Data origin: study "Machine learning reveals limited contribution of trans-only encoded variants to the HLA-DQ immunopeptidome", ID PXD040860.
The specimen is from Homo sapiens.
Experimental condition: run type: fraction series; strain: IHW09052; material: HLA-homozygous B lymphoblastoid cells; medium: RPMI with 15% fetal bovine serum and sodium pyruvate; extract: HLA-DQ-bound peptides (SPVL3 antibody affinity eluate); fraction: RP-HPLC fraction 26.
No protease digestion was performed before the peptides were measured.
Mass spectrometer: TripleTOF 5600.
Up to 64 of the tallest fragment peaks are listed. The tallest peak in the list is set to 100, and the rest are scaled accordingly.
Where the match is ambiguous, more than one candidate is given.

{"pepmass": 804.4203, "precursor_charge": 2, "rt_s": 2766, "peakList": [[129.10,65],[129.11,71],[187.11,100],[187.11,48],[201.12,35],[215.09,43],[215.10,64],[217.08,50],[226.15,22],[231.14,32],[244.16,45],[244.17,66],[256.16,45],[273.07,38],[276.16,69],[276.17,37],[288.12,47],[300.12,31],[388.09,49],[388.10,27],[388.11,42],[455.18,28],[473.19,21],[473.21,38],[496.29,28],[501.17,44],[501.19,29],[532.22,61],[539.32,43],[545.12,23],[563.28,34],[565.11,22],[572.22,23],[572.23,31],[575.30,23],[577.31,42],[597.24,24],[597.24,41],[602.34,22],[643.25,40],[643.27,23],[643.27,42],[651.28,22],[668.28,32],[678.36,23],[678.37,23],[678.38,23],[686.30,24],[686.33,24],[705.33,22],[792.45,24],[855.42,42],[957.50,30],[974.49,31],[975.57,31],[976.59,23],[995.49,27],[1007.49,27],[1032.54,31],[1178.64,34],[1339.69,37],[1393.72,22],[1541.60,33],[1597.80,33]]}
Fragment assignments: y2 +KP (244.17) | y4 +WF (577.31) | y5 +T (678.36) | y8 +ALI (975.57) | y12 (1393.72) | b2 +DV (215.10) | b5 +TDT (532.22) | b7-H2O (686.30) | a2 (187.11)
Assignment: DVTDTTALITWFKP [0.90]
Modifications: none
Molecular formula: C75H114N16O23
Calculated mass: 1606.8243 Da
Cleavages seen: 6 of 13
Organism: Homo sapiens